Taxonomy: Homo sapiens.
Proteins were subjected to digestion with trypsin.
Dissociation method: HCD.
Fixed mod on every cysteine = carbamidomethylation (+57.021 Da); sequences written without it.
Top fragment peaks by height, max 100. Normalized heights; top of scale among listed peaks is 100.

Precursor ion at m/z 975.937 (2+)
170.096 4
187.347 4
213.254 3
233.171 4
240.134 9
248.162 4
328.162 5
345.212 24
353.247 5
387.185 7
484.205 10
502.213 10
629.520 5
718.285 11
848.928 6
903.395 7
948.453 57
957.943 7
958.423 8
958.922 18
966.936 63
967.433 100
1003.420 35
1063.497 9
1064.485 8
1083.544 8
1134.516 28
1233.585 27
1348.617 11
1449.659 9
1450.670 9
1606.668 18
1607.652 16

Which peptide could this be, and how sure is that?
EKEDTDVADGCRETPTK (very strong, 99%)

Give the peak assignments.
* 240.134 = b2-H2O+
* 248.162 = y2+
* 345.212 = y3+
* 387.185 = b3+
* 484.205 = b4-H2O+
* 502.213 = b4+
* 718.285 = b6+
* 948.453 = y8+
* 966.936 = p-H2O++
* 967.433 = p-NH3++
* 1003.420 = b9+
* 1134.516 = y10+
* 1233.585 = y11+
* 1348.617 = y12+
* 1449.659 = y13+
* 1450.670 = y13+ M+1
* 1606.668 = b14+

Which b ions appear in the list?
b3, b4, b6, b9 and b14.

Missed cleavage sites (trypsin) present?
2 (after K2 and R12).

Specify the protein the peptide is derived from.
Protein AHNAK2 (AHNAK2, Q8IVF2), residues 215 to 231.

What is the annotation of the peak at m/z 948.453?
m/z 948.453, ion y8+, the last 8 residues (GCRETPTK), charge 1+.